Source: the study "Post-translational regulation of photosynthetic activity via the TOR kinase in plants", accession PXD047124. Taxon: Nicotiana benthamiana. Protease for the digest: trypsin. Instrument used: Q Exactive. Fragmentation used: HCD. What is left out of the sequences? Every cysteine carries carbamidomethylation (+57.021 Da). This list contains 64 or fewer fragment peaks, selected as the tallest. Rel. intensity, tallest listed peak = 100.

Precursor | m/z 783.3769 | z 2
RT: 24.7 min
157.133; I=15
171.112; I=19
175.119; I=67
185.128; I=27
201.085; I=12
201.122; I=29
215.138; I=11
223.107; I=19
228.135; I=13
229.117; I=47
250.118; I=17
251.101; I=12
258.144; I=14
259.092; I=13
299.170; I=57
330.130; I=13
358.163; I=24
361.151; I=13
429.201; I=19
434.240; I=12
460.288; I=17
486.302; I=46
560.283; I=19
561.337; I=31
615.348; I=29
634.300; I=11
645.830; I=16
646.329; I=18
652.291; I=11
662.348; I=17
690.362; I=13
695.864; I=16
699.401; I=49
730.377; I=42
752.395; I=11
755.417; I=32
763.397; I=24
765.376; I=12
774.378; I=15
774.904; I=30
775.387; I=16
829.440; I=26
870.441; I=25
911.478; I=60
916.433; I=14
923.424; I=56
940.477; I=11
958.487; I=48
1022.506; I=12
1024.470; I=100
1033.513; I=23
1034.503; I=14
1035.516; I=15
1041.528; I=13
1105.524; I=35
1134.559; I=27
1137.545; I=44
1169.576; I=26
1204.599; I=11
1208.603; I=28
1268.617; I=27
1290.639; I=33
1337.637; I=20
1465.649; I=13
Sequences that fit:
1. VEEALTCTASELSR: 0.99
Modified residues: only the fixed ones; Chemical formula: C63H108N18O26S; Calculated mass: 1564.7403 Da; Precursor mass error: -0.7 ppm; Intensity explained: 32%; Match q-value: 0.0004
Annotated peaks:
y1	175.119
a2	201.122
b2	229.117
int. EEA	330.130
b3	358.163
b4	429.201
y10-H2O 2+	560.283
y6	662.348
y7	763.397
precursor-H2O 2+	774.378
y8	923.424
y9	1024.470
y10	1137.545
y11	1208.603
y12	1337.637